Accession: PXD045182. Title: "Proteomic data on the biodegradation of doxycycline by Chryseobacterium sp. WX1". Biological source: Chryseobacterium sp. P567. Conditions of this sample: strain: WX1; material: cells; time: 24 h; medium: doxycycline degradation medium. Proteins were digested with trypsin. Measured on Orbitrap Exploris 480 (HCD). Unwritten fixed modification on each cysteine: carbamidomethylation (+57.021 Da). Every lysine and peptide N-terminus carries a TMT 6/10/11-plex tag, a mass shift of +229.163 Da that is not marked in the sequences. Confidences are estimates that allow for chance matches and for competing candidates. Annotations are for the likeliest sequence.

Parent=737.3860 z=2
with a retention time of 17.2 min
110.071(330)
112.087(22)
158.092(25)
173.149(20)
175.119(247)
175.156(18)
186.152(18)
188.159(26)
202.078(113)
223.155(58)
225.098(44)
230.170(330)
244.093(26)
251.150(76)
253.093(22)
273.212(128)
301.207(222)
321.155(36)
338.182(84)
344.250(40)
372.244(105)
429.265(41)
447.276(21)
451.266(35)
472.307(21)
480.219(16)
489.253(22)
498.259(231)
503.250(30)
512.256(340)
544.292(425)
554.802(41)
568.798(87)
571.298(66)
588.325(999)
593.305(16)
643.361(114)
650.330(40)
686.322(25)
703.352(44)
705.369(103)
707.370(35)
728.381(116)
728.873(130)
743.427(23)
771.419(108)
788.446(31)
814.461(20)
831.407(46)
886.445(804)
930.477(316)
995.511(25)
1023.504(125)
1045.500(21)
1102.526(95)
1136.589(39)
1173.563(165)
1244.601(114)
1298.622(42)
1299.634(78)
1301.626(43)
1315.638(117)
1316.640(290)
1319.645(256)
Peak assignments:
110.071 immonium H
112.087 immonium R-NH3
158.092 y1-NH3
175.119 y1
223.155 internal HI-CO
225.098 internal DH-CO
230.170 intact tag
244.093 internal QD
251.150 internal HI
253.093 internal DH
273.212 a1
301.207 b1
321.155 y2-NH3
338.182 y2
344.250 a2
372.244 b2
429.265 b3
451.266 y3
480.219 internal VQDH
503.250 b8-H2O^2+
512.256 b8^2+
544.292 b4
568.798 b9^2+
571.298 y4-NH3
588.325 y4
643.361 b5
650.330 b10^2+
686.322 y5-NH3
703.352 y5
728.381 p-H2O^2+
728.873 p-NH3^2+
743.427 a6
771.419 b6
831.407 y6
886.445 b7
930.477 y7
995.511 a8
1023.504 b8
1045.500 y8
1102.526 y9
1136.589 b9
1173.563 y10
What it could be:
  AAGDVQDHIYR, 0.99
Mods: only the fixed ones
Theoretical neutral mass: 1472.7575 Da
Error: -0.0 ppm
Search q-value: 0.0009
Neutral mass: 1472.757 Da
Cleavage: one end was not made by the enzyme